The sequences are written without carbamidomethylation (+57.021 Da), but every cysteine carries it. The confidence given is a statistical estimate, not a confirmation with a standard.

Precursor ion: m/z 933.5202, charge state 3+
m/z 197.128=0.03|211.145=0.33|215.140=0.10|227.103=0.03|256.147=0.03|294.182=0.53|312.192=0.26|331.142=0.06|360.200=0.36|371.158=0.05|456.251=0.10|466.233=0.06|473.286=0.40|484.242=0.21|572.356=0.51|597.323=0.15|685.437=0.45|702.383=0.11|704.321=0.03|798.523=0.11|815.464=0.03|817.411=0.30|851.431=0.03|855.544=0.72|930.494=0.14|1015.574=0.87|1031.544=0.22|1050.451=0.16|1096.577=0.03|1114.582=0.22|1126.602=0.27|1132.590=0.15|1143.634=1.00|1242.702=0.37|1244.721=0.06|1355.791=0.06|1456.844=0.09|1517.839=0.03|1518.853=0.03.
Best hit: ISGPEIGYITTPITLVQCGLIVLGQR
Match probability: 99%
Modifications: only the fixed ones; Elemental formula: C126H212N32O37S; Share of listed intensity explained: 93%; Order not fixed by the main ion series: I1-E5, G7-Y8, P12-I13, G24-R26
Explained peaks:
m/z 197.128=0.03 internal-IT-H2O|211.145=0.33 internal-PI|215.140=0.10 internal-IT|227.103=0.03 internal-PE|256.147=0.03 ?|294.182=0.53 internal-TPI-H2O|312.192=0.26 internal-TPI|331.142=0.06 internal-CGL|360.200=0.36 y3|371.158=0.05 internal-SGPE|456.251=0.10 ?|466.233=0.06 b5-H2O|473.286=0.40 y4|484.242=0.21 b5|572.356=0.51 y5|597.323=0.15 b6|685.437=0.45 y6|702.383=0.11 ?|704.321=0.03 ?|798.523=0.11 y7|815.464=0.03 ?|817.411=0.30 b8|851.431=0.03 ?|855.544=0.72 y8|930.494=0.14 b9|1015.574=0.87 y9|1031.544=0.22 b10|1050.451=0.16 ?|1096.577=0.03 ?|1114.582=0.22 b11-H2O|1126.602=0.27 y10-NH3|1132.590=0.15 b11|1143.634=1.00 y10|1242.702=0.37 y11|1244.721=0.06 ?|1355.791=0.06 y12|1456.844=0.09 y13|1517.839=0.03 ?|1518.853=0.03 ?.

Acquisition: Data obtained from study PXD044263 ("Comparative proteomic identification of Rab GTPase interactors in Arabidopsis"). The sample comes from Arabidopsis thaliana. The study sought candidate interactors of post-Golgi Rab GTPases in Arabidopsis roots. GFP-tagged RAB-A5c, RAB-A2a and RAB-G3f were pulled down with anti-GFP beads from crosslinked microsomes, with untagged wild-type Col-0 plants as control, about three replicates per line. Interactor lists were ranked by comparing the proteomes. Recorded for this sample: strain: Col-0; material: roots; treatment: naphthyl acetic acid; dose: 5 µM; time: 3 days after treatment (17 days growth); medium: 0.3x Murashige and Skoog, 1% sucrose, liquid; extract: anti-GFP co-immunoprecipitation of crosslinked microsomes. Enzymatic digestion was performed using trypsin. Recorded on Q Exactive.